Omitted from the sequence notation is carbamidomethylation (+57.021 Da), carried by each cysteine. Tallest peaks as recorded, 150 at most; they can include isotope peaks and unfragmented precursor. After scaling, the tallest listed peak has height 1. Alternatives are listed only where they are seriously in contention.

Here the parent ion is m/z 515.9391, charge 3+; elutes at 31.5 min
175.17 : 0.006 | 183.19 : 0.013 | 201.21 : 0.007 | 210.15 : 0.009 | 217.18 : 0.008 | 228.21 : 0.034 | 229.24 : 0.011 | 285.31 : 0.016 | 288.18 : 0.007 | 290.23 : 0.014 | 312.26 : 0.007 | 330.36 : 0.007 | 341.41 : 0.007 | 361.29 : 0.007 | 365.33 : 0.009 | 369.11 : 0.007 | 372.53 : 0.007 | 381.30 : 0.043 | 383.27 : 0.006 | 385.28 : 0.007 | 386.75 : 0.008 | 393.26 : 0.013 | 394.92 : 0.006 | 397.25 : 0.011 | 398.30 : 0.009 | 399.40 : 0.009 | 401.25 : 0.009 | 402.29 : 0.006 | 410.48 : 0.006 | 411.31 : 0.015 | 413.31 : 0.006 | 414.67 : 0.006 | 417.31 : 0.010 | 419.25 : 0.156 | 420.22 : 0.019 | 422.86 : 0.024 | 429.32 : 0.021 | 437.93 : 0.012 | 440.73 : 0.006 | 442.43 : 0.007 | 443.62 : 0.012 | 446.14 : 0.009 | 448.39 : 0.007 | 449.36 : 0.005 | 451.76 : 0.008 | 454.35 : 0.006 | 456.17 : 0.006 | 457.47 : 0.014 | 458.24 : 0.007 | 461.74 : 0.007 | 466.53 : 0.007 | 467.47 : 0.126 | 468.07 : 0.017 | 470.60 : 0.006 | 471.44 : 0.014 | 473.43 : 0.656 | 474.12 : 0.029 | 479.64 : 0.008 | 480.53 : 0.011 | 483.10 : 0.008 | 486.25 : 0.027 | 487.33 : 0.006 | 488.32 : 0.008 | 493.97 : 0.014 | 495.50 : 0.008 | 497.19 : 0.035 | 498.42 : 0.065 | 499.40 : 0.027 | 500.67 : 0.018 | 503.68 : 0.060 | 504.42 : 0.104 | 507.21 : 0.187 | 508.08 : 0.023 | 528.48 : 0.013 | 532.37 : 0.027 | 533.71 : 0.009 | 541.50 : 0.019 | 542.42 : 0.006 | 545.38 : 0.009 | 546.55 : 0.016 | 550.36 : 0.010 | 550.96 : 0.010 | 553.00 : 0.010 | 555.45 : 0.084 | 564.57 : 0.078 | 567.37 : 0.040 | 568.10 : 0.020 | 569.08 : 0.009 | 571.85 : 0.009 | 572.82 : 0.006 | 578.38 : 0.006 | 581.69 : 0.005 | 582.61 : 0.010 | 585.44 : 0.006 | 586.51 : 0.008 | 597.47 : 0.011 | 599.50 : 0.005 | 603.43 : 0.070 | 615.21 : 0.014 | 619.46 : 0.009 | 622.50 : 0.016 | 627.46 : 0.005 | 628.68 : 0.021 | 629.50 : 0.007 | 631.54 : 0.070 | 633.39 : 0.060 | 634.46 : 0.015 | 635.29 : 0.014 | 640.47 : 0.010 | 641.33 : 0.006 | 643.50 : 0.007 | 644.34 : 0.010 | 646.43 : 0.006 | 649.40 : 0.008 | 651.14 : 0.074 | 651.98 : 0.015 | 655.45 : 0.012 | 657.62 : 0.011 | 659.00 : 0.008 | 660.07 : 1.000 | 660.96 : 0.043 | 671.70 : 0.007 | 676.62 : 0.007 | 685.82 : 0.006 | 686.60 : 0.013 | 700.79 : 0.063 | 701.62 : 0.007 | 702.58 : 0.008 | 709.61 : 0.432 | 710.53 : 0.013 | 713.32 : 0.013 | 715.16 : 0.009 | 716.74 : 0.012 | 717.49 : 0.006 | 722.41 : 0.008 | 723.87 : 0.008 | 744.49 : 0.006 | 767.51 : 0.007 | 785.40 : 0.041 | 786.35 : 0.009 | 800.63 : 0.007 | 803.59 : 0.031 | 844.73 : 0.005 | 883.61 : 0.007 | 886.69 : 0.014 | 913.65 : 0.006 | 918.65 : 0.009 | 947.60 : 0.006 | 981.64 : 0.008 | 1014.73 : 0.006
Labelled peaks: 419.25 (y3 +EDR), 532.37 (y4 +L), 633.39 (y5 +T), 381.30 (y6²⁺ +K), 567.37 (y9²⁺ +QML), 631.54 (y10²⁺ +Q), 660.07 (y11²⁺ +G), 709.61 (y12²⁺ +V), 473.43 (y12³⁺), 228.21 (b3 +GAV), 785.40 (b8), 564.57 (b11²⁺ +KTL), 467.47 (y12-H2O³⁺), 555.45 (b11-H2O²⁺), 420.22 (y3 isotope), 634.46 (y5 isotope), 786.35 (b8 isotope)
Assignment: GAVGQQMLKTLEDR
Posterior probability: 0.99
Mods: none; Chemical formula: C64H112N20O22S; Precursor mass error: -1.7 ppm; From protein: Aspartate-semialdehyde dehydrogenase (asd, Q04797); Protein's organism: Bacillus subtilis; Precursor neutral mass: 1544.795 Da; Termini: one end was not made by the enzyme; Order not shown by the fragments: G1-A2, Q6-L8, E12-R14

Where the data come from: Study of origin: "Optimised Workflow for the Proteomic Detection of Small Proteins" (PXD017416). The biological source of the sample is Bacillus subtilis subsp. subtilis str. 168. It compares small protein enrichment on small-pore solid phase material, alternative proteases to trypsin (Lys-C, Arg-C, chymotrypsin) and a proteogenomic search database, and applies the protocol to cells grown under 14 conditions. Sample conditions: strain: 168 trp+; material: cells (intracellular proteins); extract: Arg-C digest; method: LTQ Orbitrap Elite, CID. The protein sample was treated with trypsin for digestion. Ion dissociation was performed by CID. Expect fragment mass errors of up to 0.5 m/z.